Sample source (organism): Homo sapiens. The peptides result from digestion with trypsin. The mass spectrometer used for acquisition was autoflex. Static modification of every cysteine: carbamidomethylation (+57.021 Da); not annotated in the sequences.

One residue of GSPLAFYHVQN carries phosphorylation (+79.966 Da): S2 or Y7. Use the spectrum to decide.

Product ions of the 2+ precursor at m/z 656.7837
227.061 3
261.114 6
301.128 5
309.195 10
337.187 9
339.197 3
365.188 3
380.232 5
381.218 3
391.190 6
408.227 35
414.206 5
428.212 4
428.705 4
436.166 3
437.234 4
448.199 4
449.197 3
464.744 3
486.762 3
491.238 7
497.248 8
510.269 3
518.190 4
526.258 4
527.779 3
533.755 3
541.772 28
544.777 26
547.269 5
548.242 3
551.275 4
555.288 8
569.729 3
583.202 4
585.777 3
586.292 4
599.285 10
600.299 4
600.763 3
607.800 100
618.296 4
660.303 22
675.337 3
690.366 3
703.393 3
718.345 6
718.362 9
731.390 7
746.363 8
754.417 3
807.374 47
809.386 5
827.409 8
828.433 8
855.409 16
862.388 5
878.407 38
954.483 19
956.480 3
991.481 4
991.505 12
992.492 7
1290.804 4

Ion(s) y9++ at 544.777, y6 at 807.374 and y7 at 878.407: match for S2, no match for Y7. The site turns out to be S2: GS[Phospho]PLAFYHVQN.

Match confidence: almost certain
Assignments: y2 261.114; internal-YH 301.128; b4-H3PO4 337.187; b5-H3PO4 408.227; b8-H3PO4++ 428.212; internal-FYH 448.199; y4 497.248; b10-H3PO4++ 541.772; y9++ 544.777; b6-H3PO4 555.288; prec-H3PO4++ 607.800; y5 660.303; b7-H3PO4 718.362; y6 807.374; b8-H3PO4 855.409; y7 878.407; b9-H3PO4 954.483; y8 991.505